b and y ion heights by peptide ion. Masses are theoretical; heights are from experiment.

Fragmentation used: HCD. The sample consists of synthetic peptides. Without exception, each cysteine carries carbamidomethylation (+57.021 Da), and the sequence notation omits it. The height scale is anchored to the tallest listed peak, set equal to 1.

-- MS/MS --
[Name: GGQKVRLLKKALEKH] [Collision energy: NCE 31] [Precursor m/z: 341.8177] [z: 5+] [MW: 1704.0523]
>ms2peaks
115.050:0.07 "b2"
156.077:1.00 "y1"
242.482:0.02 "y6^3"
263.653:0.05 "y4^2"
284.172:0.07 "y2"
285.180:0.04 "y7^3"
299.171:0.07 "y5^2"
313.690:0.12 "b6^2"
363.219:0.06 "y6^2"
370.232:0.02 "b7^2"
412.603:0.03 "y10^3"
413.214:0.10 "y3"
426.774:0.02 "b8^2"
427.266:0.03 "y7^2"
445.626:0.05 "y11^3"
488.324:0.03 "y12^3"
526.298:0.06 "y4"
597.336:0.11 "y5"
725.430:0.03 "y6"

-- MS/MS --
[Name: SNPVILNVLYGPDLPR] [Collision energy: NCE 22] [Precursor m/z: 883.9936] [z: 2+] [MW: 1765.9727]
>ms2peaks
175.119:0.01 "y1"
202.082:0.05 "b2"
272.172:0.32 "y2"
299.135:0.07 "b3"
385.256:0.07 "y3"
398.203:0.29 "b4"
500.283:0.01 "y4"
511.287:0.31 "b5"
597.336:0.39 "y5"
624.372:0.18 "b6"
654.357:1.00 "y6"
685.396:0.01 "y12^2"
738.414:0.08 "b7"
783.456:0.76 "y14^2"
817.420:0.56 "y7"
837.483:0.34 "b8"
840.478:0.01 "y15^2"
930.504:0.53 "y8"
950.567:0.22 "b9"
1029.573:0.17 "y9"
1113.630:0.25 "b10"
1143.616:0.36 "y10"
1170.652:0.12 "b11"
1256.700:0.36 "y11"
1267.704:0.01 "b12"
1369.784:0.20 "y12"
1382.731:0.01 "b13"
1468.852:0.02 "y13"
1495.816:0.08 "b14"
1565.905:0.02 "y14"
1592.868:0.01 "b15"

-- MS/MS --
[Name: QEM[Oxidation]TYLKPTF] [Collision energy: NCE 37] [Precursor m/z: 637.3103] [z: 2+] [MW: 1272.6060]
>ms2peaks
166.086:0.43 "y1"
258.108:0.14 "b2"
267.134:0.50 "y2"
364.187:1.00 "y3"
405.144:0.06 "b3"
492.282:0.37 "y4"
506.192:0.04 "b4"
605.366:0.11 "y5"
768.429:0.07 "y6"
869.477:0.21 "y7"

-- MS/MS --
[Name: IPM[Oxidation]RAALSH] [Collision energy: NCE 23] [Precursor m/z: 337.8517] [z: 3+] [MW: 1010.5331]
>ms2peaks
156.077:0.09 "y1"
211.144:0.01 "b2"
243.109:0.03 "y2"
327.688:0.01 "y6^2"
328.681:0.01 "b6^2"
356.193:0.01 "y3"
401.205:0.05 "y7^2"
427.230:0.01 "y4"
428.739:0.01 "b8^2"
449.732:1.00 "y8^2"
498.267:0.01 "y5"
654.368:0.01 "y6"
656.355:0.03 "b6"
801.404:0.01 "y7"

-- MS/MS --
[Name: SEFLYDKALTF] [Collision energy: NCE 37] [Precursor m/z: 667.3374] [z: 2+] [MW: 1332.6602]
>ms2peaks
166.086:0.33 "y1"
217.082:1.00 "b2"
267.134:0.24 "y2"
364.150:0.45 "b3"
380.218:0.01 "y3"
442.213:0.01 "b7^2"
477.234:0.07 "b4"
579.350:0.05 "y5"
640.298:0.02 "b5"
694.377:0.06 "y6"
755.325:0.01 "b6"
857.440:0.06 "y7"
883.420:0.01 "b7"
954.457:0.10 "b8"
970.524:0.01 "y8"
1067.541:0.02 "b9"
1117.593:0.01 "y9"

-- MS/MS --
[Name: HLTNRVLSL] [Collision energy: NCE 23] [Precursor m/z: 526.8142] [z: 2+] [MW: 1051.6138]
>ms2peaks
110.071:0.20 "immonium H"
132.102:0.02 "y1"
219.134:0.08 "y2"
251.150:0.60 "b2"
332.218:0.03 "y3"
352.198:0.05 "b3"
361.209:0.05 "b6^2"
417.751:0.41 "b7^2"
461.267:0.28 "b8^2"
622.342:0.02 "b5"
701.430:0.07 "y6"
721.410:0.04 "b6"
802.478:1.00 "y7"
834.494:0.07 "b7"
915.562:0.31 "y8"

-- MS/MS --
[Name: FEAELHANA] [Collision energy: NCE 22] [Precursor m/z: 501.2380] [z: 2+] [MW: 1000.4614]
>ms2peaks
204.098:0.03 "y2"
275.135:0.01 "y3"
277.118:0.61 "b2"
348.155:0.06 "b3"
363.182:0.01 "y7^2"
399.693:0.01 "b7^2"
412.194:0.06 "y4"
427.704:0.01 "y8^2"
456.714:0.10 "b8^2"
477.198:0.03 "b4"
525.278:0.08 "y5"
590.282:0.01 "b5"
654.321:0.12 "y6"
725.358:1.00 "y7"
727.341:0.02 "b6"
798.378:0.03 "b7"
854.400:0.15 "y8"
912.421:0.01 "b8"